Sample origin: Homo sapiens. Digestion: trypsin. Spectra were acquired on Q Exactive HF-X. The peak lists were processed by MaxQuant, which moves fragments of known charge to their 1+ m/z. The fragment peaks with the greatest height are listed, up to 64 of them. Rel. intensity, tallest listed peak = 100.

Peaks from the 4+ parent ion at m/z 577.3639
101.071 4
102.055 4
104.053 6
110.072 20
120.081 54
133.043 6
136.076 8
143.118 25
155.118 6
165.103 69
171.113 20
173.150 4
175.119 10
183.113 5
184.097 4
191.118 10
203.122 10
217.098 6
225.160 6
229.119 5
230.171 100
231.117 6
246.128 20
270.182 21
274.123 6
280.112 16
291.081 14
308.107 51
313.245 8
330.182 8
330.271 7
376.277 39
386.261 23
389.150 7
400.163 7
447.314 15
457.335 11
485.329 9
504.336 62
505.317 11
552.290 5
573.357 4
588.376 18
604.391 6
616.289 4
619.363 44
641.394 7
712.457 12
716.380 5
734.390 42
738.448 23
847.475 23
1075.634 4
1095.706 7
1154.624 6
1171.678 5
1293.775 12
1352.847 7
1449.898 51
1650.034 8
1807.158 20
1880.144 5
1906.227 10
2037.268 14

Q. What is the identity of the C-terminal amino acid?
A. Residue: lysine (K).

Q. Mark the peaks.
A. 376.277 = y(1)+, 504.336 = y(2)+, 641.394 = y(3)+, 738.448 = y(4)+, 1095.706 = y(5)+, 1352.847 = y(8)+, 1449.898 = y(9)+, 1807.158 = y(10)+, 1906.227 = y(11)+, 2037.268 = y(12)+, 171.113 = b(2)+, 270.182 = b(3)+, 143.118 = a(2)+, 588.376 = int(MVK[+229.1629]), 712.457 = int(PGSIK[+229.1629]), 101.071 = imm. Q, 104.053 = imm. M, 110.072 = imm. H, 230.171 = whole tag

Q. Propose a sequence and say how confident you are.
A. GLVMVK[+229.1629]PGSIK[+229.1629]PHQK[+229.1629], firm

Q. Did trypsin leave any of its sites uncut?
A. No missed cleavages.

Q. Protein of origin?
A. Elongation factor Tu, mitochondrial (TUFM, P49411), residues 340 to 354.

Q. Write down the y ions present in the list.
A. y1, y2, y3, y4, y5, y8, y9, y10, y11 and y12.